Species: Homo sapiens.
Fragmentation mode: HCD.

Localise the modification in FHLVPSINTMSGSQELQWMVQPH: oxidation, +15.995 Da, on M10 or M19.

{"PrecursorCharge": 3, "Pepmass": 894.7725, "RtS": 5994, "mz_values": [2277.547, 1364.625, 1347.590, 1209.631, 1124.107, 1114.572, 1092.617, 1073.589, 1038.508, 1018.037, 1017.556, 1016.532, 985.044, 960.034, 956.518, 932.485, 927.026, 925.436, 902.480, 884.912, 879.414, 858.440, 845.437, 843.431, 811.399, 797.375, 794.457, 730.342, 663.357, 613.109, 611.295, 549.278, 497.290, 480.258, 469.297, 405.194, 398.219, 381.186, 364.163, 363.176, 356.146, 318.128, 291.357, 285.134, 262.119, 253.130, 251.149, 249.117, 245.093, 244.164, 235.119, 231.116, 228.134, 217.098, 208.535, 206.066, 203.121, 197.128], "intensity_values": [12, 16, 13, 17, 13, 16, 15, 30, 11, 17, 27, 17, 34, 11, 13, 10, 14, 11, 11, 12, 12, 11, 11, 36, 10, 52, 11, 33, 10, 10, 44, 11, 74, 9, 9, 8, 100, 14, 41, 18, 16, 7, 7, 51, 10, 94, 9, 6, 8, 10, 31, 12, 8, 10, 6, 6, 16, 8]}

Judged by y5+ at 611.295, y6+ at 797.375 and y8+ at 1038.508, the fit is to M10 and not to M19. The site is M10: FHLVPSINTM[Oxidation]SGSQELQWMVQPH.

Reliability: 0.90
Labelled peaks: internal VP 197.128 | internal MV-CO 203.121 | internal IN 228.134 | internal MV 231.116 | y2-H2O+ 235.119 | internal HL 251.149 | y2+ 253.130 | b2+ 285.134 | internal WM 318.128 | y3-H2O+ 363.176 | y3-NH3+ 364.163 | y3+ 381.186 | b3+ 398.219 | y4+ 480.258 | b4+ 497.290 | y5+ 611.295 | b6-H2O+ 663.357 | b7+ 794.457 | y6+ 797.375 | y7+ 925.436 | y8+ 1038.508 | y11-H2O+ 1364.625